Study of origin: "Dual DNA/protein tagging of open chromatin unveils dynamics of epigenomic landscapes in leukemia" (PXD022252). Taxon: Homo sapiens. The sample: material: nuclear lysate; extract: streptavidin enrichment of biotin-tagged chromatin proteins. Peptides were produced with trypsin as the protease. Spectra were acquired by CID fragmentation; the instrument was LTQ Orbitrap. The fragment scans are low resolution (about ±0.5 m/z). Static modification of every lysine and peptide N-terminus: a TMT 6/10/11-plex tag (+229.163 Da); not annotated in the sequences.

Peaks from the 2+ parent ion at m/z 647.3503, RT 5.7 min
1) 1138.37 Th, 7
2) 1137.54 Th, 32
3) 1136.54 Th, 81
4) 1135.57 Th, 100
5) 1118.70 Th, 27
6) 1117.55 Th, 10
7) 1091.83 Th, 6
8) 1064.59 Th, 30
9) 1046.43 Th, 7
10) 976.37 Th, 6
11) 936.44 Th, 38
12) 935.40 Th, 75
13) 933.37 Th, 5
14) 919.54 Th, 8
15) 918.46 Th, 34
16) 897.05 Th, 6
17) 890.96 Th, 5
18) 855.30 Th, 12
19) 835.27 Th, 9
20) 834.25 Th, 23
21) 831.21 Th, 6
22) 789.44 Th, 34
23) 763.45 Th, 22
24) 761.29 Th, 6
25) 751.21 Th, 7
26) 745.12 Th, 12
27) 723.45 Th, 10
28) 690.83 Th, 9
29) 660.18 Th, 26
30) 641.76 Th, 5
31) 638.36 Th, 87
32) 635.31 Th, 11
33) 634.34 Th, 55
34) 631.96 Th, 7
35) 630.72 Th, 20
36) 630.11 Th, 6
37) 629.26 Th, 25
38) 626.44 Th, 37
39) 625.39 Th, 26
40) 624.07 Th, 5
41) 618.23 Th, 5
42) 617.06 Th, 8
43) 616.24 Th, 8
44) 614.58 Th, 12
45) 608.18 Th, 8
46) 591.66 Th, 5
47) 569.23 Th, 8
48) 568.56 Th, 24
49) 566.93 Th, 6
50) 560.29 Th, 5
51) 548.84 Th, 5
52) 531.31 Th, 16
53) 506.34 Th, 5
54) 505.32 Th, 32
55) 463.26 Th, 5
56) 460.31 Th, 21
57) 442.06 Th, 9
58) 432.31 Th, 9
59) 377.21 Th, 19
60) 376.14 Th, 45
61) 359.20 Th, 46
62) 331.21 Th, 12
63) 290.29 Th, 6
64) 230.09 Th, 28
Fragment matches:
376.14 → y1
505.32 → y2
634.34 → y3
763.45 → y4
834.25 → y5
935.40 → y6
359.20 → b1
460.31 → b2
531.31 → b3
660.18 → b4
789.44 → b5
918.46 → b6
616.24 → y3-H2O
442.06 → b2-H2O
331.21 → a1
432.31 → a2
761.29 → a5
638.36 → p-H2O^2
506.34 → y2 isotope
635.31 → y3 isotope
835.27 → y5 isotope
919.54 → b6 isotope
936.44 → y6 isotope
Proposed sequence: ETAEEEK [very high, 99%]
PTMs: only the fixed ones; Calculated monoisotopic mass: 1292.6866 Da; Explained intensity: 49%; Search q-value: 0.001; Measured neutral mass: 1292.686 Da; Stretches of unproven order: none